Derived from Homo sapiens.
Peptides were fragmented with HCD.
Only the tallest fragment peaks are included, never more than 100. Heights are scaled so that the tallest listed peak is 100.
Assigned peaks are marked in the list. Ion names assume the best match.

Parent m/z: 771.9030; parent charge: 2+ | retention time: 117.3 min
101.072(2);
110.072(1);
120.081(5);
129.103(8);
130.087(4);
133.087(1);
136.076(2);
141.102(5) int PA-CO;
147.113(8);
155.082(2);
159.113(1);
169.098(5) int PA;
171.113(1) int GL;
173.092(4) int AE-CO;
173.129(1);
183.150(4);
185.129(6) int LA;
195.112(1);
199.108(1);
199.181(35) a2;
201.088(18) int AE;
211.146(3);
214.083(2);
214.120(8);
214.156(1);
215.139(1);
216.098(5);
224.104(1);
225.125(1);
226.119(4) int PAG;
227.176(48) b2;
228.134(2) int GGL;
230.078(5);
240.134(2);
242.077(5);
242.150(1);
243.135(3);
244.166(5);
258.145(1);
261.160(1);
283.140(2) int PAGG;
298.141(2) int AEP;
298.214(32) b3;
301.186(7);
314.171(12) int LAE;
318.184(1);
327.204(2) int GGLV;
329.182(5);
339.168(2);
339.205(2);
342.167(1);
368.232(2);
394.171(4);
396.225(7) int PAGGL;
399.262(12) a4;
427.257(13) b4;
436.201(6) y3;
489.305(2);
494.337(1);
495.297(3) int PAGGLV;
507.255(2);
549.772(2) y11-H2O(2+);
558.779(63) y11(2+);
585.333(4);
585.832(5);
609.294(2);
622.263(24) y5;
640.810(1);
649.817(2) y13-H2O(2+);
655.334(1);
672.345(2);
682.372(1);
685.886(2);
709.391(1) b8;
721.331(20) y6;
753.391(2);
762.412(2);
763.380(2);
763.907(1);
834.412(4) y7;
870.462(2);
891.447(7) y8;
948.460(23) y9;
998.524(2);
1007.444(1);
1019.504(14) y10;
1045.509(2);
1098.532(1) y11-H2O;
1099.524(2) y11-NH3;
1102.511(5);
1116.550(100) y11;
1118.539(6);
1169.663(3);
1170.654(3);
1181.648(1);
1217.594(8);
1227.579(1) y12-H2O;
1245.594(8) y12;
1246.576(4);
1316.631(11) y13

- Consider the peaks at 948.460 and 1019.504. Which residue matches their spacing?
  A difference of 71.044 is observed; it matches alanine (A), residue mass 71.037.

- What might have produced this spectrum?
  LLAEPAGGLVGERTC(cam) (0.99)

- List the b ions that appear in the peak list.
  b2, b3, b4 and b8.

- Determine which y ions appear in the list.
  y3, y5, y6, y7, y8, y9, y10, y11, y12 and y13.

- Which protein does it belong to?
  Inositol-tetrakisphosphate 1-kinase (ITPK1, Q13572), residues 341 to 355.